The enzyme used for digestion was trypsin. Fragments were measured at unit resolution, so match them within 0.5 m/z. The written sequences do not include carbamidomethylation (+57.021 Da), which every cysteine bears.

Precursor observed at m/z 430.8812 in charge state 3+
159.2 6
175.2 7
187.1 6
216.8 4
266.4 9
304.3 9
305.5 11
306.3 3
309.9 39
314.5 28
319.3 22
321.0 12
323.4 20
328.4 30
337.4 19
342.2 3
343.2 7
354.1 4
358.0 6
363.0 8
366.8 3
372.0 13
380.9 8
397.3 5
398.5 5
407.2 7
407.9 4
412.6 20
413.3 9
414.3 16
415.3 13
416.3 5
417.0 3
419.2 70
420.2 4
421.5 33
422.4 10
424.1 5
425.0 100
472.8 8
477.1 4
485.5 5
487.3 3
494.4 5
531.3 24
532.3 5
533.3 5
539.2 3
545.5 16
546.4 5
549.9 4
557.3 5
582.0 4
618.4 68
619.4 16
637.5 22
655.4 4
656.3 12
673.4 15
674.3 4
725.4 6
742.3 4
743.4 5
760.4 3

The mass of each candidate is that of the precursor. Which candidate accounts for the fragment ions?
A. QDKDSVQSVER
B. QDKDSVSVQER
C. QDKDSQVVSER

B; QDKDSVSVQER. Matched ions (b and y): 10 for A, 15 for B and 6 for C.

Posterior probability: 99%
Labelled peaks: 175.2 y1, 266.4 y4^2+, 304.3 y2, 309.9 y5^2+, 328.4 b6-H2O^2+, 337.4 b6^2+, 414.3 y3-H2O, 421.5 b8-H2O^2+, 425.0 p-H2O^3+, 487.3 b4, 531.3 y4, 532.3 y4 iso1, 618.4 y5, 619.4 y5 iso1, 656.3 b6-NH3, 673.4 b6, 674.3 b6 iso1, 742.3 b7-H2O, 760.4 b7